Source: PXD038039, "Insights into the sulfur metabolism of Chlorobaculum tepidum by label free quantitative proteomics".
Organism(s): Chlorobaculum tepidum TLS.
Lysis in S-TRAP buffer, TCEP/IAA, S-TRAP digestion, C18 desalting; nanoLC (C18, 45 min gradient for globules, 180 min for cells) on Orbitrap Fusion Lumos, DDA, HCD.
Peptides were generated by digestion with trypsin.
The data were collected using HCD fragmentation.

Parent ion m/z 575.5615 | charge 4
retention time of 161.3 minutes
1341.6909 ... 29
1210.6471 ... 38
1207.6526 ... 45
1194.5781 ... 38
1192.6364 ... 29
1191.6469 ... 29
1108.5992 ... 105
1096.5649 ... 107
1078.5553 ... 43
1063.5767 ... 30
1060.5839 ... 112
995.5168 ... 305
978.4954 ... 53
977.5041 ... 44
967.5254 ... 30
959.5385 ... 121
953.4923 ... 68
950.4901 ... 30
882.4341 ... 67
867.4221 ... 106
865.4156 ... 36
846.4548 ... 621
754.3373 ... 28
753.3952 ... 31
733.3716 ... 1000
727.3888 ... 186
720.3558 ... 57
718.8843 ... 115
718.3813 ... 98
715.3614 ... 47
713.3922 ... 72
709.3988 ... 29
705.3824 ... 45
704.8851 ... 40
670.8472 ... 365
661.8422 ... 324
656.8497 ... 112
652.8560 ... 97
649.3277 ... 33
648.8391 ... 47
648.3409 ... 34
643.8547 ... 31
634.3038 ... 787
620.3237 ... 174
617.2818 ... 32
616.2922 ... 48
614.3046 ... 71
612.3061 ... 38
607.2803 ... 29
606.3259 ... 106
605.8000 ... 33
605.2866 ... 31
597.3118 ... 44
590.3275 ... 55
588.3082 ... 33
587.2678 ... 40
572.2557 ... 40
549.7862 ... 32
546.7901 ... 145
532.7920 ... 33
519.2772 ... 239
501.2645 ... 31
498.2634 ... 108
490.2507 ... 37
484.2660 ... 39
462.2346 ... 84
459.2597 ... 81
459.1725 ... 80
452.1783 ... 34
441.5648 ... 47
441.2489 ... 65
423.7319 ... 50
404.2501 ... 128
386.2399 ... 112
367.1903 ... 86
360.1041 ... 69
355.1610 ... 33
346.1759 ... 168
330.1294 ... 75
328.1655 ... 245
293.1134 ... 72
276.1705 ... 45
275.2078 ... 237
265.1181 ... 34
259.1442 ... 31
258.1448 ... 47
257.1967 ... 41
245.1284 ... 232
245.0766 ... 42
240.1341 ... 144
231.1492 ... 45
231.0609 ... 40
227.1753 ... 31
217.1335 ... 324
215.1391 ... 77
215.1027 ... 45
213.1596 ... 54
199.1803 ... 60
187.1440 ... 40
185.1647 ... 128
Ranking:
1. ITDIGIPVMGHLGLM(ox)PQSIYK (60%)
Measured neutral mass: 2298.217 Da
Ion assignments: 187.1440: a2 | 215.1391: b2 | 498.2634: y8 2+ | 643.8547: b13-H2O 2+ | 652.8560: b13 2+ | 709.3988: b14 2+ | 718.3813: y6-NH3 | 865.4156: y7-NH3 | 882.4341: y7 | 977.5041: y8-H2O | 978.4954: y8-NH3 | 995.5168: y8 | 1341.6909: y12-H2O